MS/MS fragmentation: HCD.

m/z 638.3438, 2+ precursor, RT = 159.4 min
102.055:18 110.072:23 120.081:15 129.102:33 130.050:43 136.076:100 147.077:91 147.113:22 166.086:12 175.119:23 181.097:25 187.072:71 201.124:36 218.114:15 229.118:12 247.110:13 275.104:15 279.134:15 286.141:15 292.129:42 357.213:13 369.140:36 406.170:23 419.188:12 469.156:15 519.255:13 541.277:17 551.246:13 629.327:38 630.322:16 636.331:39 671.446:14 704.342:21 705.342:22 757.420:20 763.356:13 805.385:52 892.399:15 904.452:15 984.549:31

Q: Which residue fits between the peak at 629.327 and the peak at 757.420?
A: The peaks are 128.093 apart, matching lysine (K) with residue mass 128.095.

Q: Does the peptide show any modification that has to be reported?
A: No.

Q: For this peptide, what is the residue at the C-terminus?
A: Glutamine (Q).

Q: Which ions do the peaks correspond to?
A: 147.077 -> y1 +Q, 218.114 -> y2 +A, 419.188 -> y5 +GSG, 629.327 -> y7 +PI, 757.420 -> y8 +K, 984.549 -> y10 +NL, 292.129 -> b2 +YQ, 406.170 -> b3 +N, 519.255 -> b4 +L, 130.050 -> y1-NH3, 275.104 -> b2-NH3, 630.322 -> b5-NH3, 136.076 -> imm. Y

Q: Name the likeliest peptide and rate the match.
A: YQNLKPIGSGAQ
Confidence: very strong